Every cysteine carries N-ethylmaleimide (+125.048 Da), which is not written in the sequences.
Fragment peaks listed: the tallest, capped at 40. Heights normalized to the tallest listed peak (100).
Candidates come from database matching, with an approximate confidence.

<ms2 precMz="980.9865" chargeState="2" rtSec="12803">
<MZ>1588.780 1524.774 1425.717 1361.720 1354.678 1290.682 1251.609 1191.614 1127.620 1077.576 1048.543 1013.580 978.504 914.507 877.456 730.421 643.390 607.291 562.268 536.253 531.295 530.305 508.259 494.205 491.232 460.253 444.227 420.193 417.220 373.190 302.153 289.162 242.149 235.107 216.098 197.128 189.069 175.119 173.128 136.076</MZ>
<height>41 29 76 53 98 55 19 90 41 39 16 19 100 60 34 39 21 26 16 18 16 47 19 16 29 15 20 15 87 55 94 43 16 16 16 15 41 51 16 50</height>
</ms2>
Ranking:
  GMLAYAYNVTM[Oxidation]SLIQNR (99%)
Modifications: oxidation on M11
Formula: C85H137N23O26S2
Precursor error: +1.9 ppm
Backbone bonds with an ion: 15 of 16
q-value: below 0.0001
Organism: Drosophila melanogaster
Observed mass: 1959.958 Da
Order taken from the database: G1-M2
Fragment matches: 978.50: y8 | 1354.68: y11 | 302.15: b3 | 1191.61: y10 | 417.22: y3 | 1425.72: y12 | 914.51: y8-CH4SO | 373.19: b4 | 1290.68: y11-CH4SO | 1361.72: y12-CH4SO | 175.12: y1 | 136.08: imm(Y) | 530.31: y4 | 289.16: y2 | 1127.62: y10-CH4SO | 1588.78: y13 | 189.07: b2 | 1077.58: y9 | 730.42: y6 | 877.46: y7 | 1524.77: y13-CH4SO | 607.29: b6 | 643.39: y5 | 1013.58: y9-CH4SO | 508.26: a5 | 536.25: b5 | 235.11: int AY | 242.15: int IQ

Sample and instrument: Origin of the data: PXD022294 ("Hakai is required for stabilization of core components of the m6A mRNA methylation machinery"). Source species: Drosophila melanogaster. The sample: strain: S2R+; material: cells; genotype: control knockdown (lacZ dsRNA). Protease used: trypsin. Data were collected with HCD fragmentation on Q Exactive Plus.